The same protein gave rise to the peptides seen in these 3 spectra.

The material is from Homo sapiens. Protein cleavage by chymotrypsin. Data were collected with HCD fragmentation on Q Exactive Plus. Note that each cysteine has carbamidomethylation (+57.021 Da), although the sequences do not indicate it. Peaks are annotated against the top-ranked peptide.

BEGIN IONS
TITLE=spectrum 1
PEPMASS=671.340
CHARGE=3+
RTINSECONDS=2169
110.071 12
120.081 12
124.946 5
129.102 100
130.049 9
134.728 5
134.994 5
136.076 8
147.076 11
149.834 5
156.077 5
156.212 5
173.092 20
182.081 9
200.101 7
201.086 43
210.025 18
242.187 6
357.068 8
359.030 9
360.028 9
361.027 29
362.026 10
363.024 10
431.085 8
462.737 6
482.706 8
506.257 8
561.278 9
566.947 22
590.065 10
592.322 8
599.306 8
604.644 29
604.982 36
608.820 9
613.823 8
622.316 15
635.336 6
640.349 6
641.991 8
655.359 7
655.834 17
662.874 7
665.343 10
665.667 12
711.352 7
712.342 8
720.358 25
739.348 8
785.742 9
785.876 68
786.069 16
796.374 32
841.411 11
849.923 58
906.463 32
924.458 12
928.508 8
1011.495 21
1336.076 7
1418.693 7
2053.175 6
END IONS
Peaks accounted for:
m/z 739.35: y6
m/z 796.37: y7 +G
m/z 924.46: y8 +K
m/z 462.74: y8(2+)
m/z 1011.50: y9 +S
m/z 506.26: y9(2+)
m/z 655.83: y12(2+) +NGK
m/z 720.36: y13(2+) +E
m/z 785.88: y14(2+) +M
m/z 849.92: y15(2+) +K
m/z 566.95: y15(3+)
m/z 906.46: y16(2+) +I
m/z 604.64: y16(3+)
m/z 201.09: b2 +AE
m/z 608.82: b11(2+)
m/z 711.35: y13-H2O(2+)
m/z 841.41: y15-NH3(2+)
m/z 173.09: a2
m/z 665.67: precursor-NH3(3+)
m/z 242.19: internal IK
m/z 120.08: immonium F
m/z 604.98: y16(3+) iso1
Likeliest peptide: AEIKMENGKSKGCGTVRF
Match confidence: 99%

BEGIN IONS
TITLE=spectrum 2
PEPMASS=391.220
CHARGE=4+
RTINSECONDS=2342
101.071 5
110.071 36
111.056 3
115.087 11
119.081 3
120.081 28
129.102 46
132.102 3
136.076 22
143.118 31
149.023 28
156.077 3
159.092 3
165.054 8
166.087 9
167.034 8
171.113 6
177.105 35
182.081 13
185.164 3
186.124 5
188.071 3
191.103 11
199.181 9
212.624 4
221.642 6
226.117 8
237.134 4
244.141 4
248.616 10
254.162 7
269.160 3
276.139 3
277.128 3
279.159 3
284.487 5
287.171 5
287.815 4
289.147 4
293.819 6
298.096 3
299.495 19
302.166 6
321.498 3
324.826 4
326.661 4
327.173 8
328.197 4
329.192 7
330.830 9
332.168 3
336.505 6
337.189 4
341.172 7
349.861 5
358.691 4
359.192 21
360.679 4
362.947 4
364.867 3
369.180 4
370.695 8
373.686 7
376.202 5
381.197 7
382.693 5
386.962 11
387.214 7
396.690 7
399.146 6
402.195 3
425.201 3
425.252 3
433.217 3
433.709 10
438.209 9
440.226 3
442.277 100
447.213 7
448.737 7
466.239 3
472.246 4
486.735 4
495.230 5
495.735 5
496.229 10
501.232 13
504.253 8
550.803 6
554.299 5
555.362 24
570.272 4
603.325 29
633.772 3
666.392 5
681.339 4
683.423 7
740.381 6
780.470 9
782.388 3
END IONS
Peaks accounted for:
m/z 132.10: y1 +L
m/z 442.28: y4 +PRG
m/z 221.64: y4(2+)
m/z 555.36: y5 +L
m/z 683.42: y6 +Q
m/z 780.47: y7 +P
m/z 244.14: b2 +RS
m/z 381.20: b3 +H
m/z 191.10: b3(2+)
m/z 496.23: b4 +D
m/z 248.62: b4(2+)
m/z 277.13: b5(2+) +G
m/z 681.34: b6 +K
m/z 341.17: b6(2+)
m/z 782.39: b7 +T
m/z 440.23: b8(2+) +P
m/z 293.82: b8(3+)
m/z 504.25: b9(2+) +Q
m/z 336.51: b9(3+)
m/z 171.11: y2-H2O
m/z 328.20: y3-NH3
m/z 425.25: y4-NH3
m/z 666.39: y6-NH3
m/z 332.17: b6-H2O(2+)
m/z 382.69: b7-H2O(2+)
m/z 495.74: b9-NH3(2+)
m/z 386.96: precursor-NH3(4+)
m/z 269.16: internal GKT-H2O
m/z 287.17: internal GKT
m/z 402.20: internal DGKT
m/z 438.21: internal HDGK
m/z 101.07: immonium Q
m/z 110.07: immonium H
m/z 387.21: precursor-NH3(4+) iso1
Likeliest peptide: RSHDGKTPQLPRGL
Match confidence: 99%

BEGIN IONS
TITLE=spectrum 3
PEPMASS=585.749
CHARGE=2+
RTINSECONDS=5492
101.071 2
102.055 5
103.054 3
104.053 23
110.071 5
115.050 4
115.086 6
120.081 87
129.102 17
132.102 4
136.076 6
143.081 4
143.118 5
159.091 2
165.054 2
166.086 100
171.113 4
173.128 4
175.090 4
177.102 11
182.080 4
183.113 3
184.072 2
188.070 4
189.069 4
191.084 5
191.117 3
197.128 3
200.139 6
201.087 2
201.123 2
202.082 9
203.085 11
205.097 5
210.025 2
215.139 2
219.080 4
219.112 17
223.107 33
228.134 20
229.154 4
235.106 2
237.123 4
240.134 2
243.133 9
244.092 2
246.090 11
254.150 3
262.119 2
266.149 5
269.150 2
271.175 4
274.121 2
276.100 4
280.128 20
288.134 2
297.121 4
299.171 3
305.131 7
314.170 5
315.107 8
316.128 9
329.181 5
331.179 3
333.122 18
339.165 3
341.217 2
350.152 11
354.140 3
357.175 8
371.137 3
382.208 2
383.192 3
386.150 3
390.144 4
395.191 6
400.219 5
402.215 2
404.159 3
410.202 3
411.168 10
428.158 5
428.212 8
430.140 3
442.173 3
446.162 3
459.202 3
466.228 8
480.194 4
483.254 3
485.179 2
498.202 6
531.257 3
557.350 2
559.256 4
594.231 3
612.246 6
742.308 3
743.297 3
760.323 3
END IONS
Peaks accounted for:
m/z 166.09: y1 +F
m/z 223.11: y2 +G
m/z 280.13: y3 +G
m/z 411.17: y4 +M
m/z 498.20: y5 +S
m/z 612.25: y6 +N
m/z 743.30: y7 +M
m/z 115.05: b2 +GG
m/z 228.13: b3 +L
m/z 357.18: b4 +E
m/z 428.21: b5 +A
m/z 559.26: b6 +M
m/z 760.32: b8 +NS
m/z 205.10: y2-H2O
m/z 262.12: y3-H2O
m/z 480.19: y5-H2O
m/z 594.23: y6-H2O
m/z 339.17: b4-H2O
m/z 410.20: b5-H2O
m/z 742.31: b8-H2O
m/z 200.14: a3
m/z 329.18: a4
m/z 400.22: a5
m/z 531.26: a6
m/z 143.12: internal GL-CO
m/z 171.11: internal GL
m/z 175.09: internal AM-CO
m/z 184.07: internal NS-H2O
m/z 189.07: internal MG
m/z 191.08: internal SM-CO
m/z 201.09: internal EA
m/z 202.08: internal NS
m/z 203.09: internal AM
m/z 215.14: internal LE-CO
m/z 219.08: internal SM
m/z 243.13: internal LE
m/z 246.09: internal MN
m/z 276.10: internal SMG
m/z 314.17: internal LEA
m/z 333.12: internal MNS
m/z 390.14: internal NSMG
m/z 404.16: internal AMNS
m/z 102.06: immonium E
m/z 104.05: immonium M
m/z 120.08: immonium F
Likeliest peptide: GGLEAMNSMGGF
Match confidence: 99%

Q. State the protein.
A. Myelin expression factor 2 (MYEF2, Q9P2K5).

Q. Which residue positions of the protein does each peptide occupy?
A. RSHDGKTPQLPRGL (318-331), GGLEAMNSMGGF (384-395), AEIKMENGKSKGCGTVRF (552-569).

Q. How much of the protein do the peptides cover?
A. Together they cover 44 out of 600 residues (7%).